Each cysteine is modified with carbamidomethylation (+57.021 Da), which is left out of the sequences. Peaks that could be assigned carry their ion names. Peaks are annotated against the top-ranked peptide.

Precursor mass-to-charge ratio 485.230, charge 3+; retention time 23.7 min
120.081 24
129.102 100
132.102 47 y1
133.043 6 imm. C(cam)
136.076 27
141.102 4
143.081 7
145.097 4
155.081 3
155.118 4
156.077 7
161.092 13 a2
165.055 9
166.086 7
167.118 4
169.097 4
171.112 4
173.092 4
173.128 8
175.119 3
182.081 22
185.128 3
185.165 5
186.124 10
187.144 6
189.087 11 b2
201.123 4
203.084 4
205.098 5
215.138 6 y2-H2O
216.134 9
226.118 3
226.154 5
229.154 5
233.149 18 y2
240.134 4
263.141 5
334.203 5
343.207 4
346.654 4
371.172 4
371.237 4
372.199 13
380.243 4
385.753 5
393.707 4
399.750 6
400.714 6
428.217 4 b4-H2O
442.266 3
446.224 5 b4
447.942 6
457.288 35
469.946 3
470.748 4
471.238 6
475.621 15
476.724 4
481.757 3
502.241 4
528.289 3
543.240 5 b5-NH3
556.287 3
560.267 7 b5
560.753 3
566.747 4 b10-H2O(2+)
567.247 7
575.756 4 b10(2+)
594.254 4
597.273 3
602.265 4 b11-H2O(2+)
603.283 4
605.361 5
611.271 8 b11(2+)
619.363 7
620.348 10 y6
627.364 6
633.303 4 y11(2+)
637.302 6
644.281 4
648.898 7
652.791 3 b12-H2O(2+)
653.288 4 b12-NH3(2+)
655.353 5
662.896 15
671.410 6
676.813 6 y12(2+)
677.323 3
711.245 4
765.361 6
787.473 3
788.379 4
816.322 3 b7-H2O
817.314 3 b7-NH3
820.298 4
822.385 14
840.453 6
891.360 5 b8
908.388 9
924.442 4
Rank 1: TSKENCNGKMATL
Chance of being right: 99%
PTMs: only the fixed ones | Formula: C57H100N18O22S2 | Matched intensity: 23% | Backbone bonds with an ion: 9 of 12 | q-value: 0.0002 | Source protein: Large ribosomal subunit protein uL3m (MRPL3, P09001) | Residues: 133-145 | Species: Homo sapiens | Measured neutral mass: 1452.668 Da | Residues the ladder does not order: K3-E4, C6-N7, K9-M10

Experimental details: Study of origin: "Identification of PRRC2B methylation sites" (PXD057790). The sample was taken from Homo sapiens. Peptides were produced with chymotrypsin as the protease. For these measurements the instrument was Q Exactive and fragmentation was done by HCD.